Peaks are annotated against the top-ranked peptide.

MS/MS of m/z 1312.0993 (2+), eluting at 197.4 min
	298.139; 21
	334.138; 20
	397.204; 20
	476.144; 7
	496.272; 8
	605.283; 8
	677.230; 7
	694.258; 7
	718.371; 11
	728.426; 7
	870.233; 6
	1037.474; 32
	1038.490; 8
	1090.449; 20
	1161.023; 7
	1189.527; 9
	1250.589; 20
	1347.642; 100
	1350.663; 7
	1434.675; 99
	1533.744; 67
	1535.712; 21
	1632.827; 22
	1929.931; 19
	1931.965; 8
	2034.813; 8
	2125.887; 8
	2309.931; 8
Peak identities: [(605.283, "y5"), (718.371, "y6"), (1037.474, "y9"), (1250.589, "y12"), (1347.642, "y13"), (1434.675, "y14"), (1533.744, "y15"), (1632.827, "y16"), (1929.931, "y19"), (334.138, "b3"), (694.258, "b6"), (1090.449, "b10"), (1189.527, "b11"), (677.230, "b6-NH3"), (298.139, "internal-PEA"), (397.204, "internal-PEAV"), (476.144, "internal-DMND"), (496.272, "internal-PEAVV")]
Suggested sequence: AFDMNDPEAVVSPGGVGFDINC[+57.0215]GVR
Reliability: high
Calculated mass: 2622.1843 Da
Precursor error: -0.1 ppm
Explained intensity: 85%
Bonds covered: 10 of 24
Source protein: RNA-splicing ligase RtcB homolog (RTCB, Q9Y3I0)
Species: Homo sapiens

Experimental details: The sample was obtained from Homo sapiens. Recorded for this sample: strain: K562; treatment: none (nuclear proteome); extract: nuclear extract, FASP digest; method: label-free, UPS2 spike-in. The method of fragmentation was HCD.